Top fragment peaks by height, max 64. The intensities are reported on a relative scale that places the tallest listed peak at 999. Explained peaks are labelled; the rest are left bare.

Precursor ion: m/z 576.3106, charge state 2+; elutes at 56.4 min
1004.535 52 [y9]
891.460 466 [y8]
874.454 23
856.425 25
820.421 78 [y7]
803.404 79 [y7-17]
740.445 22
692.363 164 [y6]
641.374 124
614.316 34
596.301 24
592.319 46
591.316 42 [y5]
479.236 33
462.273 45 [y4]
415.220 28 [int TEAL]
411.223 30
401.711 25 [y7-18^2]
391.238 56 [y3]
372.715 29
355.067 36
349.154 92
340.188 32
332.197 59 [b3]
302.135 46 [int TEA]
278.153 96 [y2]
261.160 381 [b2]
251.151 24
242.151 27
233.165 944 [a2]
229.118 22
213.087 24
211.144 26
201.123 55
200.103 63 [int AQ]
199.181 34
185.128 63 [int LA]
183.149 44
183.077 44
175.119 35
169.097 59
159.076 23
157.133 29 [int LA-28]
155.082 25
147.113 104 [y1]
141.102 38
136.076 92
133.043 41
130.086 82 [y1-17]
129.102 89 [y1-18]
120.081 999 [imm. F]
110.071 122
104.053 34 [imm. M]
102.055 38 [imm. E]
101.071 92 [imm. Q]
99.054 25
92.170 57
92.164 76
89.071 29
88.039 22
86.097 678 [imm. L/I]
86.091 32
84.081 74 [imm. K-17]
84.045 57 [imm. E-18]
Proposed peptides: {"FLAQTEALMK": "99%"}
Formula: C52H86N12O15S
Cleavages seen: 9 of 9
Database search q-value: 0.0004
Observed mass: 1150.607 Da
Termini: one end was not made by the enzyme
Order not shown by the fragments: none

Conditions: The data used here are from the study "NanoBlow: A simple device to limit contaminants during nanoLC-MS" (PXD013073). Organism of origin: Mus musculus. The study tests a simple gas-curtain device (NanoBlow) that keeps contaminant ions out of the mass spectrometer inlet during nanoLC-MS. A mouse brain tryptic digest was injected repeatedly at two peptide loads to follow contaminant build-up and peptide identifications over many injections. Conditions of this sample: material: brain tryptic digest; dose: 100 ng peptide injected. Digest: trypsin. Peptides were fragmented with HCD and the spectra were recorded on Q Exactive.